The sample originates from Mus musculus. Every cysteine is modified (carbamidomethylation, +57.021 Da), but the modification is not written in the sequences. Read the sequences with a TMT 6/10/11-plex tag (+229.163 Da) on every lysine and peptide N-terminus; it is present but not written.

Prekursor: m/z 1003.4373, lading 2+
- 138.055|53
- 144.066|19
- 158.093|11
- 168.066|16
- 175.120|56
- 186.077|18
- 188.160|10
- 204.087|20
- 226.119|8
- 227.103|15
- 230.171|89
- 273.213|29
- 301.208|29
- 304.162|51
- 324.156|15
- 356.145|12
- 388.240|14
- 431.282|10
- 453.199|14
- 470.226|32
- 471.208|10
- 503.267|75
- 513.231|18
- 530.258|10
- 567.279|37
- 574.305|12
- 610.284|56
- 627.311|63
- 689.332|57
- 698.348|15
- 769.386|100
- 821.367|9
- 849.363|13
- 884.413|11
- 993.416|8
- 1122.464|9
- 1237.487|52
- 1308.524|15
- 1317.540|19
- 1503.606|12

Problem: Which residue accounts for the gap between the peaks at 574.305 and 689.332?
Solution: The gap comes to 115.027. The residue that fits is asparagine (N) with deamidation, residue mass 115.027.

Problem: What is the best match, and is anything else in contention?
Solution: ASDAN(+0.98)CSGEDAAPPEER
Confidence: 99%
Other possibilities: nothing close

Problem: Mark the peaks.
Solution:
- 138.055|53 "none"
- 144.066|19 "none"
- 158.093|11 "y_1-NH3"
- 168.066|16 "none"
- 175.120|56 "y_1"
- 186.077|18 "none"
- 188.160|10 "none"
- 204.087|20 "none"
- 226.119|8 "none"
- 227.103|15 "PE internal"
- 230.171|89 "intact tag"
- 273.213|29 "a_1"
- 301.208|29 "b_1"
- 304.162|51 "y_2"
- 324.156|15 "PPE internal"
- 356.145|12 "PEE internal"
- 388.240|14 "b_2"
- 431.282|10 "none"
- 453.199|14 "PPEE internal"
- 470.226|32 "none"
- 471.208|10 "none"
- 503.267|75 "b_3"
- 513.231|18 "y_4-NH3"
- 530.258|10 "y_4"
- 567.279|37 "none"
- 574.305|12 "b_4"
- 610.284|56 "y_5-NH3"
- 627.311|63 "y_5"
- 689.332|57 "b_5"
- 698.348|15 "y_6"
- 769.386|100 "y_7"
- 821.367|9 "a_6"
- 849.363|13 "b_6"
- 884.413|11 "y_8"
- 993.416|8 "b_8"
- 1122.464|9 "b_9"
- 1237.487|52 "b_10"
- 1308.524|15 "b_11"
- 1317.540|19 "y_12"
- 1503.606|12 "y_14"

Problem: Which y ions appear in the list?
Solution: y1, y2, y4, y5, y6, y7, y8, y12 and y14.

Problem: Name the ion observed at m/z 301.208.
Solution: The signal at m/z 301.208 corresponds to b_1, namely the first residue (A), charge 1+.